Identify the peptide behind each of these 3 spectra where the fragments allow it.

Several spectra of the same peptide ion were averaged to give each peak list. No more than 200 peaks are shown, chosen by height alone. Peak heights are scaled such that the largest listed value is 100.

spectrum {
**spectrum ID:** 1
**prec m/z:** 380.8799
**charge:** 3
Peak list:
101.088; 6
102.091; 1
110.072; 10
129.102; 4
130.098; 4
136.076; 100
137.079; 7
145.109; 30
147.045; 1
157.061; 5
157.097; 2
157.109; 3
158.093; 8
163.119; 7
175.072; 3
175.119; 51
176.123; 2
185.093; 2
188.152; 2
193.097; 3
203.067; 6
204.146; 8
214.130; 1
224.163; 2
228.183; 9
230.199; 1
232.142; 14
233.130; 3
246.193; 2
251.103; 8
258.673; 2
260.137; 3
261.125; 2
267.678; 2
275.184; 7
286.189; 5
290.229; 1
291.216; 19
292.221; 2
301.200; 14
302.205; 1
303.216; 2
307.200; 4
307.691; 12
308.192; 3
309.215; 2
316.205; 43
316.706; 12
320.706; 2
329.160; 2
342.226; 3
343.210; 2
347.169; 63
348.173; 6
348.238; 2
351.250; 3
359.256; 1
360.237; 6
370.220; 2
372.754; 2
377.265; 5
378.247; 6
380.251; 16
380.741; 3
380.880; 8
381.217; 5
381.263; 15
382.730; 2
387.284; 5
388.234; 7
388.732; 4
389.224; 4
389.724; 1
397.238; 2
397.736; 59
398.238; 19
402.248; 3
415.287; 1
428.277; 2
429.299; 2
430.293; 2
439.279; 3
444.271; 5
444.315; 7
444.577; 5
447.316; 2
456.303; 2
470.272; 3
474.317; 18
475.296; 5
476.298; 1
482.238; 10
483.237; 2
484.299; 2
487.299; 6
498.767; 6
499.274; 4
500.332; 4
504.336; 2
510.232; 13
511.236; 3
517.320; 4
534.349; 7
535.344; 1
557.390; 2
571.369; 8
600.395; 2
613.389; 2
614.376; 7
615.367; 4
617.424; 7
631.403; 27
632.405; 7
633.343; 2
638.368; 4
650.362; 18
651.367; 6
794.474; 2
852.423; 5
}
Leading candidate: [+144.1021]-SDYPSK[+144.1021]R
P(correct): 99%
Share of listed intensity explained: 62%; Order taken from the database: none
Peak labels:
immonium Y	136.08
b2	347.17
y5 2+	397.74
y1	175.12
y4 2+	316.21
whole tag	145.11
y4	631.40
y5 2+ M+1	398.24
b1	232.14
b3	510.23
y4-NH3 2+	307.69
y4 2+ M+1	316.71
a3	482.24
precursor 3+	380.88
y1-NH3	158.09
a1	204.15
y3	534.35
y4-NH3	614.38
y4 M+1	632.41
immonium Y M+1	137.08
SK[+144.1021] internal	360.24
b2 M+1	348.17
precursor 3+ M+1	381.22
y3-NH3	517.32
y5-NH3 2+	389.22
y4-H2O 2+	307.20
y4-NH3 2+ M+1	308.19
SK[+144.1021]-H2O internal	342.23
y1-H2O	157.11
YP-CO internal	233.13
b3 M+1	511.24
y2 2+	224.16
y2	447.32
y3 2+	267.68
y2-NH3	430.29
y1 M+1	176.12
b2-H2O	329.16
y4-H2O	613.39
PS-CO internal	157.10
YP internal	261.13
PS internal	185.09
a3 M+1	483.24
y3-H2O 2+	258.67
y5-NH3 2+ M+1	389.72
y3 M+1	535.34

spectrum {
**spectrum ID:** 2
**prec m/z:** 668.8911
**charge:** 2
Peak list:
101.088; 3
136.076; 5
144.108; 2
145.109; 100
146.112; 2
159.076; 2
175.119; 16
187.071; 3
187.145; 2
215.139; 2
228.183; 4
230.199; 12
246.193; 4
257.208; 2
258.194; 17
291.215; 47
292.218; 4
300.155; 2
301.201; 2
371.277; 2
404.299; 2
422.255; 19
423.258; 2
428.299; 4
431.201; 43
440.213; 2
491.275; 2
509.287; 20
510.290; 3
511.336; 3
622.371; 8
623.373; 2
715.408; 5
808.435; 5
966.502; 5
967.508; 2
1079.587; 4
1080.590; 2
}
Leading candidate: [+144.1021]-ILGTGELSMK[+144.1021]
P(correct): 99%
Share of listed intensity explained: 76%; Protein's organism: Arabidopsis thaliana; Order taken from the database: G5-E6
Peak labels:
whole tag	145.11
y1	291.22
y3	509.29
y2	422.26
b1	258.19
a1	230.20
y4	622.37
y8	966.50
b6	715.41
y6	808.44
y9	1079.59
y1 M+1	292.22
b3	428.30
b4-H2O	511.34
GE internal	187.07
y3 M+1	510.29
y3-H2O	491.28
y2 M+1	423.26
whole tag M+1	146.11
b2	371.28
y4 M+1	623.37
y8 M+1	967.51
GT internal	159.08
GEL internal	300.16
y9 M+1	1080.59

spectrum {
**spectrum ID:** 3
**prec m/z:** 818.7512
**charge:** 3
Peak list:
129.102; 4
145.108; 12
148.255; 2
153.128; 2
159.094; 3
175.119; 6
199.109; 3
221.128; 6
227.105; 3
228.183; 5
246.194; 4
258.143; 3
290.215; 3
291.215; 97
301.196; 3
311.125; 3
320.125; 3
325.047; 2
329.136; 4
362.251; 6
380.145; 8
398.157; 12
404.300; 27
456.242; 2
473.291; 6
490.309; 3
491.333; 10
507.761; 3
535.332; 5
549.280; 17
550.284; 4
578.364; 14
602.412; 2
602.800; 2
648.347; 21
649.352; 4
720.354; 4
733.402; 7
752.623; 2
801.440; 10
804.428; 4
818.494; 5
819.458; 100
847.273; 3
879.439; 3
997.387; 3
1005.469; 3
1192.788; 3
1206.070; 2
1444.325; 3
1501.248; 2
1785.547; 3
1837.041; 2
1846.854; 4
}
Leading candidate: [+144.1021]-FQEVPETGVTFGDVAGADQAK[+144.1021]
P(correct): 45%
Competing matches: [+144.1021]-FQEVPETGVSFADVAGADQAK[+144.1021], 40%
The fragments do not clearly separate these candidates.
Peak labels, assuming the first:
y1	291.22
b4	648.35
b3	549.28
whole tag	145.11
y6	733.40
y2	362.25
y3-NH3	473.29
b4 M+1	649.35
b3 M+1	550.28
y7	804.43
PE internal	227.11
y3	490.31
TGV internal	258.14
FGD internal	320.13
PE-CO internal	199.11
y11-H2O 2+	602.80

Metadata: Species: Arabidopsis thaliana. Fragmentation used: HCD.